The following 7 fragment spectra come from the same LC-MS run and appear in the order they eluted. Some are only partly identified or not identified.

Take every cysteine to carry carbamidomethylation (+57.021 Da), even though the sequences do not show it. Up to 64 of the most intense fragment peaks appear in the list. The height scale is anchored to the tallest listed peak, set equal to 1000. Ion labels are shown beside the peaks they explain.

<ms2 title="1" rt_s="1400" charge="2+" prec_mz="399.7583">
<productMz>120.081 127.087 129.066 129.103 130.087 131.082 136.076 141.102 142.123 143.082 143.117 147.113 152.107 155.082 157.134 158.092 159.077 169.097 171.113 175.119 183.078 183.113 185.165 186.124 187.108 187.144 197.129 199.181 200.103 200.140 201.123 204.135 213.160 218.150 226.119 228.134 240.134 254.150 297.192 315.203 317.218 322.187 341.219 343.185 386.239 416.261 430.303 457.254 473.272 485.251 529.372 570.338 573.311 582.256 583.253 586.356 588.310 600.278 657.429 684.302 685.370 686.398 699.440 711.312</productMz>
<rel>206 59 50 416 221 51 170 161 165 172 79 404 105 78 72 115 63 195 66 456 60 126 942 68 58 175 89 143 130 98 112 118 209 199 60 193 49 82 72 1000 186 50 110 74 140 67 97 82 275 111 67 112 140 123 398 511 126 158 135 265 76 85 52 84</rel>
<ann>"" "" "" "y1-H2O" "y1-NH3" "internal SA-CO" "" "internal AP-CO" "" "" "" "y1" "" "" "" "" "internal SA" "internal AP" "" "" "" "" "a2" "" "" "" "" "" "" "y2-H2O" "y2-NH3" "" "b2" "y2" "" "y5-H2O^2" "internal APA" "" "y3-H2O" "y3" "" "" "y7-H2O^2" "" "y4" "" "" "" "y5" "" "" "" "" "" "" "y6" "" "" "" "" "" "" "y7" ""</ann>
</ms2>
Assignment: VIISAPAK
Match probability: 0.99
PTMs: none; Neutral mass: 797.502 Da

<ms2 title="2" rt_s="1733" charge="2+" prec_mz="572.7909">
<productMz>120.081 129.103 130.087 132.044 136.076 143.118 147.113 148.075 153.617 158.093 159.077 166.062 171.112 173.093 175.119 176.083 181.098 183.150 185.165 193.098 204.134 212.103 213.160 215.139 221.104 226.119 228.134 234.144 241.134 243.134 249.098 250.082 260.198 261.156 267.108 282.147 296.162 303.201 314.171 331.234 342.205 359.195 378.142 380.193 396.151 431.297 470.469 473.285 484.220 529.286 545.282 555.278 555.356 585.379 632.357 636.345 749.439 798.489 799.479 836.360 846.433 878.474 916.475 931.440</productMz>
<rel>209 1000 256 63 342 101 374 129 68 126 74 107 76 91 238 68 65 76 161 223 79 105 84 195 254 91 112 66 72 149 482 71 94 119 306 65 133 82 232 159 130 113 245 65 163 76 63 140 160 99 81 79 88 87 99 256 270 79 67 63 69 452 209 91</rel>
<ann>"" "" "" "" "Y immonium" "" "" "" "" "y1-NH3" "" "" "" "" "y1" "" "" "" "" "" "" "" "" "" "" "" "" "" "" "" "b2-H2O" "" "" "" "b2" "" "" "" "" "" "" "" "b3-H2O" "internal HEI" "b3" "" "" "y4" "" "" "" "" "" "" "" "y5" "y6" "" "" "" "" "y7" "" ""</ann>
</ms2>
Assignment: EHEIYNAIR
Match probability: 0.90
PTMs: none; Neutral mass: 1143.567 Da

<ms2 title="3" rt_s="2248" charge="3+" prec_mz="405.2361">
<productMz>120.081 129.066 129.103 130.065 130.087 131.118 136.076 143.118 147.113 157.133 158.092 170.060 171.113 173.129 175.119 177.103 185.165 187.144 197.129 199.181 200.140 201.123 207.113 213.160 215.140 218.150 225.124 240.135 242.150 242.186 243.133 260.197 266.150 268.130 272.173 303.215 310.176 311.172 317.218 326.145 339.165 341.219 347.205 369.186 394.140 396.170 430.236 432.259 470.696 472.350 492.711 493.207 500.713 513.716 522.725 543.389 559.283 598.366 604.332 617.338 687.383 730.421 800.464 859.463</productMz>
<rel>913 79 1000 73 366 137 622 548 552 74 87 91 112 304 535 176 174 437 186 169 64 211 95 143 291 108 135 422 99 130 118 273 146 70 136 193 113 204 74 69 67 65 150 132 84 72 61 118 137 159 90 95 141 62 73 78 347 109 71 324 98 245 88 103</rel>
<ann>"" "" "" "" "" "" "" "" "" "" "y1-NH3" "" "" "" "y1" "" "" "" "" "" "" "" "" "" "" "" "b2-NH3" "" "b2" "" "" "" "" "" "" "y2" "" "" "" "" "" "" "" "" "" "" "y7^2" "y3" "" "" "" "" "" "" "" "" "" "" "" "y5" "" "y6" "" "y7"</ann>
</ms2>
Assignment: LQLELGQEKR
Match probability: 0.90
PTMs: none; Neutral mass: 1212.686 Da

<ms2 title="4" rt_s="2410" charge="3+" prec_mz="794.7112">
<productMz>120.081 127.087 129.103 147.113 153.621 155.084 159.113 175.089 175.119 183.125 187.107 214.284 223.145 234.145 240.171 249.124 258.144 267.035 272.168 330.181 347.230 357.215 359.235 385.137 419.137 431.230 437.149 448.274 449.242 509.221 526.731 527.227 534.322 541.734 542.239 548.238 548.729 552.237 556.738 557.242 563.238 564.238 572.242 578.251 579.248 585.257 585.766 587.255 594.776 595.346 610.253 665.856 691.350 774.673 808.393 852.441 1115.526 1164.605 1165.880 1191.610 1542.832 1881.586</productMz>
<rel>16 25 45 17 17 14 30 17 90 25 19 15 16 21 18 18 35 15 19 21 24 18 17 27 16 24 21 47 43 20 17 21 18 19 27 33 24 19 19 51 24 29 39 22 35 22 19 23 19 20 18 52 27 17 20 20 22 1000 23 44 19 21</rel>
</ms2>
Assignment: unassigned
Neutral mass: 2381.112 Da

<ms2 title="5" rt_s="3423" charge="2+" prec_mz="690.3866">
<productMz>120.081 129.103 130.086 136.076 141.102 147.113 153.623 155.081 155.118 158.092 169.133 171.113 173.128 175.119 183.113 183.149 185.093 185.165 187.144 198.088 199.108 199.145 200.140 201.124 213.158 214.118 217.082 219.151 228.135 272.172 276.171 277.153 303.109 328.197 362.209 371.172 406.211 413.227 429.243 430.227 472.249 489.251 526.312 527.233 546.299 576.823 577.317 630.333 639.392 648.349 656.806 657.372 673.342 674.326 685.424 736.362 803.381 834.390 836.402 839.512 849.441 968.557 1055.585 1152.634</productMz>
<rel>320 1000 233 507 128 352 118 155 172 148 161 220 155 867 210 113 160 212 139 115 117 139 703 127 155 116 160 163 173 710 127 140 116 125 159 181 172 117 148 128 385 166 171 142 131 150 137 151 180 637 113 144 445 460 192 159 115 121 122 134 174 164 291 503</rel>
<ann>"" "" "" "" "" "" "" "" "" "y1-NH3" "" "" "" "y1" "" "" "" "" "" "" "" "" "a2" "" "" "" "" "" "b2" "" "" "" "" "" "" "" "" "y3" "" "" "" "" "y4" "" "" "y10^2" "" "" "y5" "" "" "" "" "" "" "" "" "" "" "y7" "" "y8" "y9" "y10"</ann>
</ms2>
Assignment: NLPSESLIITHR
Match probability: 0.99
PTMs: none; Neutral mass: 1378.759 Da

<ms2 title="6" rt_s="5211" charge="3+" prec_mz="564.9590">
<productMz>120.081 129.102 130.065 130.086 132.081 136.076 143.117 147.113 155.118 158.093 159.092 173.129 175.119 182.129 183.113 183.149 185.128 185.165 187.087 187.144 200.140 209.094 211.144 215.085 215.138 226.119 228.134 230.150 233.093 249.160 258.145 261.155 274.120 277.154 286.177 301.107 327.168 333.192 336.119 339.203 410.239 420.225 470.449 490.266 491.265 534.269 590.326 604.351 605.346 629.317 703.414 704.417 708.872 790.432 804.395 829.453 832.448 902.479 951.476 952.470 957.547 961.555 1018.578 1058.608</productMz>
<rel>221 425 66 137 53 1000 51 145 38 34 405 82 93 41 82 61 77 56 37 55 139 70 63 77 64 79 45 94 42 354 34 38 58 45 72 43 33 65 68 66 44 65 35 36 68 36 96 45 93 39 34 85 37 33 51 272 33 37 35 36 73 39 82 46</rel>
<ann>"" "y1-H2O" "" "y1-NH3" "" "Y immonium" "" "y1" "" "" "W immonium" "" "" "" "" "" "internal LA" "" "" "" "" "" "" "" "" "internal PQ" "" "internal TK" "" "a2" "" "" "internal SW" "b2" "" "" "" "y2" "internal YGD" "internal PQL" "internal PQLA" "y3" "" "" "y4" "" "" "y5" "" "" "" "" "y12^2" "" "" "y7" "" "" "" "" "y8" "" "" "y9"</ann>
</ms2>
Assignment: IYGDWTKPQLASWK
Match probability: 0.90
PTMs: none; Neutral mass: 1691.855 Da

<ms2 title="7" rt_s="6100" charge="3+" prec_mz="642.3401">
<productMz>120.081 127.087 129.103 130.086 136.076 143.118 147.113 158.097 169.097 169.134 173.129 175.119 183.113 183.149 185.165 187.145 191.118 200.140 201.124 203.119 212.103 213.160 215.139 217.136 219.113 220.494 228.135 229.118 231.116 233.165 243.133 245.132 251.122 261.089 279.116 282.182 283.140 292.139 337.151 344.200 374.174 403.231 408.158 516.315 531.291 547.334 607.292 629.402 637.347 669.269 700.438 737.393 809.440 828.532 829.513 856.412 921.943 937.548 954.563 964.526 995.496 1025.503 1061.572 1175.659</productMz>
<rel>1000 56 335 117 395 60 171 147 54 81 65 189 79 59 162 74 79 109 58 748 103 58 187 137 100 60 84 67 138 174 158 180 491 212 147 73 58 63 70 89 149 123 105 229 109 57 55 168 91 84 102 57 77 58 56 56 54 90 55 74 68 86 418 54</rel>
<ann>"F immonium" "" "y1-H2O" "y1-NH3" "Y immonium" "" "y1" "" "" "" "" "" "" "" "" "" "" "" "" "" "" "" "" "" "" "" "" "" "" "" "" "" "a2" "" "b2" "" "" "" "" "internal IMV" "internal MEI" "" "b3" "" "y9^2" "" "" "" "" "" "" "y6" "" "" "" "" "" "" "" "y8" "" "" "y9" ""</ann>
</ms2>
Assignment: FMEIMVLPNINNAYKK
Match probability: 0.90
PTMs: none; Neutral mass: 1923.998 Da

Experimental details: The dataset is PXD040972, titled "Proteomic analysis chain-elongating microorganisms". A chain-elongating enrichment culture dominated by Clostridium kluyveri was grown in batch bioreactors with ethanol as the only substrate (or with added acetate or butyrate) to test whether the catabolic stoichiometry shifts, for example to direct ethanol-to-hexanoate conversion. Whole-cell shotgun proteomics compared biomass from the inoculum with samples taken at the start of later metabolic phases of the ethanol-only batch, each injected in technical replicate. The digesting enzyme was trypsin. Peptides were fragmented with HCD and the spectra were recorded on Q Exactive.